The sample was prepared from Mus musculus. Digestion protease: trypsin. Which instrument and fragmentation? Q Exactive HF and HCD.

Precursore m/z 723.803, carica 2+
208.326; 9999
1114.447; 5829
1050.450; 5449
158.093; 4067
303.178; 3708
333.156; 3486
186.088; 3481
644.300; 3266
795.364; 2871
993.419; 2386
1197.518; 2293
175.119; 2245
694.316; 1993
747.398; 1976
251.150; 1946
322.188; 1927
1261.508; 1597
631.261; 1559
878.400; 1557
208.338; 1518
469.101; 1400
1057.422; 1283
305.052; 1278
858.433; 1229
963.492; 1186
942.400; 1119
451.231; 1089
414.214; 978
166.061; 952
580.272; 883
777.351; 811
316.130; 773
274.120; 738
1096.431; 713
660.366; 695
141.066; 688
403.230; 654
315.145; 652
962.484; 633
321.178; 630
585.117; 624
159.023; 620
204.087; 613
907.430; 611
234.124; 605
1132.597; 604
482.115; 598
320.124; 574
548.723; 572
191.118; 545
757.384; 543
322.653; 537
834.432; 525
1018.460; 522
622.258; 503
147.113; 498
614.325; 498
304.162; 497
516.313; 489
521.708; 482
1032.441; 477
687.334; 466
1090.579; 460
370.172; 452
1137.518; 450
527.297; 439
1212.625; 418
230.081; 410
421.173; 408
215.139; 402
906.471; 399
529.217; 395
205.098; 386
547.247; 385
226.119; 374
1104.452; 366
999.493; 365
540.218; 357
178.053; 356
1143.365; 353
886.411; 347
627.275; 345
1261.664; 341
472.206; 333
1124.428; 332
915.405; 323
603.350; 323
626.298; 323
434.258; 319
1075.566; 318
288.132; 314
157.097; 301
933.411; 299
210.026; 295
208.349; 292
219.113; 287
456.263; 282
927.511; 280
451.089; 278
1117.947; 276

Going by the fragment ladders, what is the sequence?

Precursor at m/z 723.803 and 2+, hence neutral mass 1445.591 Da.

y ions: C-terminus first, starting mass water plus a proton (19.018):
y1 175.119: +156.101 = R
y2 322.188: +147.069 = F
y3 451.231: +129.043 = E
y4 580.272: +129.041 = E
y5 694.316: +114.044 = N
y6 795.364: +101.048 = T
y7 942.400: +147.036 = M(+15.99)
y8 1057.422: +115.022 = D
y9 1114.447: +57.025 = G
y10 1261.508: +147.061 = F
Beyond the last y ion, up to the whole peptide (MH+): 185.09 = perhaps A + N, or G + Q (order unknown)

Starting from a proton (1.007), the b series reads from the N-terminus:
b2 186.088: +185.081 = perhaps A + N, or G + Q (order unknown)
b3 333.156: +147.068 = F

Putting the steps together: [185.081 Da]FGDM[Oxidation]TNEEFR. This is not a full sequence.

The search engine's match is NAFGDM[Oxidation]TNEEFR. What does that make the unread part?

185.081 = NA (calculated 185.080)
Calculated mass 1445.588 Da; observed 1445.591 Da.

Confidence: 99%
Assignments: 158.093 (a2) | 175.119 (y1) | 186.088 (b2) | 315.145 (b3-H2O) | 316.130 (b3-NH3) | 320.124 (internal FGD) | 322.188 (y2) | 333.156 (b3) | 451.231 (y3) | 529.217 (y8 2+) | 548.723 (y9-H2O 2+) | 580.272 (y4) | 622.258 (y10-H2O 2+) | 631.261 (y10 2+) | 694.316 (y5) | 777.351 (y6-H2O) | 795.364 (y6) | 878.400 (y7-CH4SO) | 942.400 (y7) | 1050.450 (y9-CH4SO) | 1057.422 (y8) | 1096.431 (y9-H2O) | 1114.447 (y9) | 1197.518 (y10-CH4SO) | 1261.508 (y10)